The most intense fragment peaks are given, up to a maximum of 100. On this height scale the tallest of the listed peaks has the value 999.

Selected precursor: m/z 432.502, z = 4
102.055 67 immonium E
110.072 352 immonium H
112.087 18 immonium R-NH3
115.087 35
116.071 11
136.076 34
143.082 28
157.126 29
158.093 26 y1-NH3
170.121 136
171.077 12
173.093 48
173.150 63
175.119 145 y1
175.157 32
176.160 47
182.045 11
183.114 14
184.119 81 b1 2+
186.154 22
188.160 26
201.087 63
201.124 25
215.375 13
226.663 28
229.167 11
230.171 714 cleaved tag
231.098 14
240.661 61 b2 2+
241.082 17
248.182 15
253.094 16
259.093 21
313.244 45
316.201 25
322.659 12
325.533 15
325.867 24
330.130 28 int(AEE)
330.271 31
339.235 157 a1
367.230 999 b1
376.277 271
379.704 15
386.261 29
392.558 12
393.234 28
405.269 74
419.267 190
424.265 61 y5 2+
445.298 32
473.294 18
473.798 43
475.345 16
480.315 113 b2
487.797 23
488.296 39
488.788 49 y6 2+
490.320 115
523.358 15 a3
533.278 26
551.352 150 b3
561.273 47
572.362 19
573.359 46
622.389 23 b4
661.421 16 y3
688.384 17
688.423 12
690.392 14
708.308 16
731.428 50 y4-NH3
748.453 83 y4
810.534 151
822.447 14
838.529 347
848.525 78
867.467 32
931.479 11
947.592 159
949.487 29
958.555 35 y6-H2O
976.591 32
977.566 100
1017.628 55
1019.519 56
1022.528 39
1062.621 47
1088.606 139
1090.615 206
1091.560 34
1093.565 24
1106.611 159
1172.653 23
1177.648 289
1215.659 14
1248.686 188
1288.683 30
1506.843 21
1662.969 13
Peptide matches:
1. [TMT6plex]-HIAAEEVSK[TMT6plex]ER [0.99]
Intensity explained: 43%
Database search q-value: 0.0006
Neutral mass: 1725.979 Da

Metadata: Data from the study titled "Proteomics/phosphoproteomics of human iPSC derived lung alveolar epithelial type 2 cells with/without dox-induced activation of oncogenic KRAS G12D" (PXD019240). The sample was sourced from Homo sapiens. Sample details: strain: iPSC line with NKX2-1 GFP and SFTPC tdTomato reporters; material: iPSC-derived alveolar epithelial type 2 cells; genotype: doxycycline-inducible KRAS G12D in AAVS1; extract: whole proteome; tmt mix: doxycycline vs vehicle. Proteins were digested with trypsin. Data were collected on Q Exactive HF-X. The software merged each recognised isotope cluster into one peak at charge 1.